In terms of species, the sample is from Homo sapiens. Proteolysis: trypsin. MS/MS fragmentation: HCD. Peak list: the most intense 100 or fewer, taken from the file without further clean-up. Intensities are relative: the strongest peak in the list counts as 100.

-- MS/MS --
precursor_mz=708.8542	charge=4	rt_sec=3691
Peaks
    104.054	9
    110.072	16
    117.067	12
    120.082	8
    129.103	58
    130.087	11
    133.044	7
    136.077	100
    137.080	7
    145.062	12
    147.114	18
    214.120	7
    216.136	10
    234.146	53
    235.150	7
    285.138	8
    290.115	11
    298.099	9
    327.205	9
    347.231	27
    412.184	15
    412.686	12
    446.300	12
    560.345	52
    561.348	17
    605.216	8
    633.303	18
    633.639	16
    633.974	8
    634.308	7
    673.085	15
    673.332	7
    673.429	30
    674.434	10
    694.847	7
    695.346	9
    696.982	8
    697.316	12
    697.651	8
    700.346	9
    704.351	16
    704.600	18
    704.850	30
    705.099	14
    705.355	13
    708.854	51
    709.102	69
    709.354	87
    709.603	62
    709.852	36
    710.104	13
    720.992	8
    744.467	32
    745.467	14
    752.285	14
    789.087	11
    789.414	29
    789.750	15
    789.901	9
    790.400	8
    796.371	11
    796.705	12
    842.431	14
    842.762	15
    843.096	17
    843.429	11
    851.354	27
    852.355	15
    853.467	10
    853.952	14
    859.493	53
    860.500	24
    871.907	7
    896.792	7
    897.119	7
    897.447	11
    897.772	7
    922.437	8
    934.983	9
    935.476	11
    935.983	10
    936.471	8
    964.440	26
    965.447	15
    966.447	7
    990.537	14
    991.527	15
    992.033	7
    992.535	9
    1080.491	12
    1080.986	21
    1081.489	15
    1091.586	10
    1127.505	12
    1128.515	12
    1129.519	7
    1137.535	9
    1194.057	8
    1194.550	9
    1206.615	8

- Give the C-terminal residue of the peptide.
  K = lysine.

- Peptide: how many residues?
  A total of 24 residues.

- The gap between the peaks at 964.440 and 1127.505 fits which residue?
  The observed gap, 163.065, agrees with the residue mass of tyrosine (Y), 163.063.

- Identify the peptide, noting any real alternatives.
  GSYC[+57.0215]HFVLYKENKDTMDAINVLSK, probability 99%

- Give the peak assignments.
  136.077 = imm(Y) | 709.354 = prec^4+2i | 709.102 = prec^4+i | 709.603 = prec^4+3i | 129.103 = y1-H2O | 859.493 = y8 | 234.146 = y2 | 560.345 = y5 | 708.854 = prec^4 | 744.467 = y7 | 673.429 = y6 | 704.850 = prec-NH3^4+i | 347.231 = y3 | 851.354 = b7 | 964.440 = b8 | 860.500 = y8+i | 1080.986 = b18^2+i | 147.114 = y1 | 704.600 = prec-NH3^4 | 561.348 = y5+i | 843.096 = y21^3+2i | 704.351 = prec-H2O^4 | 110.072 = imm(H) | 965.447 = b8+i | 852.355 = b7+i | 1081.489 = b18^2+2i | 842.762 = y21^3+i | 991.527 = y17^2 | 745.467 = y7+i | 842.431 = y21^3 | 990.537 = y9 | 705.099 = prec-NH3^4+2i | 752.285 = b6 | 705.355 = prec-NH3^4+3i | 697.316 = b17^3+i | 117.067 = a2 | 1127.505 = b9 | 446.300 = y4 | 796.705 = b20^3+i | 1128.515 = b9+i | 145.062 = b2 | 1080.491 = b18^2 | 290.115 = b3-H2O | 843.429 = y21^3+3i | 897.447 = y22^3+2i | 130.087 = y1-NH3 | 789.087 = y20^3 | 796.371 = b20^3 | 1091.586 = y10 | 674.434 = y6+i | 216.136 = y2-H2O | 327.205 = internal-INV | 992.535 = y17^2+2i | 934.983 = y16^2 | 104.054 = imm(M) | 1194.550 = b20^2+i | 298.099 = internal-C[+57.0215]H | 605.216 = b5 | 696.982 = b17^3 | 1206.615 = y11 | 120.082 = imm(F) | 1194.057 = b20^2 | 697.651 = b17^3+2i | 285.138 = internal-HF | 897.119 = y22^3+i | 133.044 = imm(C(cam)) | 214.120 = internal-NV | 896.792 = y22^3 | 992.033 = y17^2+i | 1129.519 = b9+2i | 137.080 = imm(Y)+i | 966.447 = b8+2i | 235.150 = y2+i

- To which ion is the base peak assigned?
  At m/z 136.077: imm(Y), corresponding to the immonium ion of tyrosine.

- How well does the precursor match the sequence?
  The calculated m/z equals 708.8478; accordingly, the error equals +9.0 ppm.

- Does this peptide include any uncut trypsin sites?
  Cleavage did not occur after K10 and K13; the total is 2.

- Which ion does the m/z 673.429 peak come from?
  m/z 673.429 is y6: the last 6 residues (INVLSK), charge 1+.